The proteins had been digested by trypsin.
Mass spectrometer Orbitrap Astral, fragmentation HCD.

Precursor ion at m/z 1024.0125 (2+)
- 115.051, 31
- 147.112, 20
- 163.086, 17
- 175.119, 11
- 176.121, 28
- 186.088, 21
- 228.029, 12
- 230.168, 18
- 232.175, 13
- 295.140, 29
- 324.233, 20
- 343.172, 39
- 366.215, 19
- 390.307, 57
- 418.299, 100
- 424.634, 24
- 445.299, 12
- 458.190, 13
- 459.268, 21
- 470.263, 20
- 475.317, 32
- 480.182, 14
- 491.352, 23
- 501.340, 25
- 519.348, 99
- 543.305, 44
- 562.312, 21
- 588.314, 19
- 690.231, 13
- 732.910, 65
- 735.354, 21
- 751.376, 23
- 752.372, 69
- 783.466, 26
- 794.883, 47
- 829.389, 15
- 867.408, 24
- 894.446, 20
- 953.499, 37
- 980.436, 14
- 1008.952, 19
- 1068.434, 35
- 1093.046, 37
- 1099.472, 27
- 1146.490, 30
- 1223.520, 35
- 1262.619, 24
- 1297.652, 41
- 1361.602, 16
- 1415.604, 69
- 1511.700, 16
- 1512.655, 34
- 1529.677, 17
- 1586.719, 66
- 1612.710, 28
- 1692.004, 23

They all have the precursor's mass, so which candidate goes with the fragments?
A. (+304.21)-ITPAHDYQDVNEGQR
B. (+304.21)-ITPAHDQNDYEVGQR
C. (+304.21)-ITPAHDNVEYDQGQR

Answer: B, (+304.21)-ITPAHDQNDYEVGQR. A count of matched b and y ions gives 4 for A, 9 for B and 4 for C.

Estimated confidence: 0.99
Ion assignments: 418.299: b1; 519.348: b2; 390.307: a1; 794.883: b11^2+; 343.172: y3-NH3; 1223.520: y10; 1612.710: y14-NH3; 501.340: b2-H2O; 751.376: y6; 491.352: a2; 459.268: y4; 588.314: y5; 980.436: y8; 175.119: y1